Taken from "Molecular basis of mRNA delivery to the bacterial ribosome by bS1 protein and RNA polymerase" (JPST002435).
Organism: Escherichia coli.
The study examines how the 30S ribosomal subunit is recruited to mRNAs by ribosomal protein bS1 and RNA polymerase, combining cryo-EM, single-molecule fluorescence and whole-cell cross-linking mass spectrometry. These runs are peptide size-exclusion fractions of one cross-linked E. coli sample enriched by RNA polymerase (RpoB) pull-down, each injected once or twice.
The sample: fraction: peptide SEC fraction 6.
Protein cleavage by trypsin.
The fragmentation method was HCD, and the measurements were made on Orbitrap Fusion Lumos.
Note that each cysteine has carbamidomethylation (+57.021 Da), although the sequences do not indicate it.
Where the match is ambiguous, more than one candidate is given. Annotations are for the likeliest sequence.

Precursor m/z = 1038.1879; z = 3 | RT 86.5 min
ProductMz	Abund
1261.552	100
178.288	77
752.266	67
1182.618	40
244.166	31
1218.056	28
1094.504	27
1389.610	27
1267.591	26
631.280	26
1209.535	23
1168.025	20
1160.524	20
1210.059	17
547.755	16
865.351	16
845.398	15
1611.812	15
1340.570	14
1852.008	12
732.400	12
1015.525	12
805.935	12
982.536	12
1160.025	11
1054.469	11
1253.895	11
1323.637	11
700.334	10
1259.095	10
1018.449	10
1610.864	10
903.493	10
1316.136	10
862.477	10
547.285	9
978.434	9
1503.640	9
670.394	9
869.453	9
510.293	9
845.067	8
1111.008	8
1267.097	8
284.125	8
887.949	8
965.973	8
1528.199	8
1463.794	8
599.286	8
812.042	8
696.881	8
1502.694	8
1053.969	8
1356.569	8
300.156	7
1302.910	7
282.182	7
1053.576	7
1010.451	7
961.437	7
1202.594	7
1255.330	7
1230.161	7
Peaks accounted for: 752.266 (y5), 865.351 (y6 +L), 978.434 (y7 +I), 1261.552 (y10 +PGE), 631.280 (y10^2), 1389.610 (y11 +Q), 1502.694 (y12 +I), 965.973 (y16^2), 869.453 (b8), 982.536 (b9 +I), 1053.576 (b10 +A), 1182.618 (b11 +E), 1463.794 (b14 +PLA), 1610.864 (b15 +F), 1852.008 (b17 +IQ), 282.182 (int. PLA), 284.125 (int. PGE), 300.156 (int. GEI), 510.293 (int. PGEIL), 670.394 (int. PLAFIQ)
ID: LVAGQVDWIAEPLAFIQPGEILPCCCR (90%)
Molecular formula: C139H218N36O39S3; Calculated mass: 3111.5344 Da; Precursor mass error: +2.4 ppm; Matched intensity: 39%; Bonds covered: 11 of 26; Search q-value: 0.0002; Organism: Escherichia coli; Neutral mass: 3111.542 Da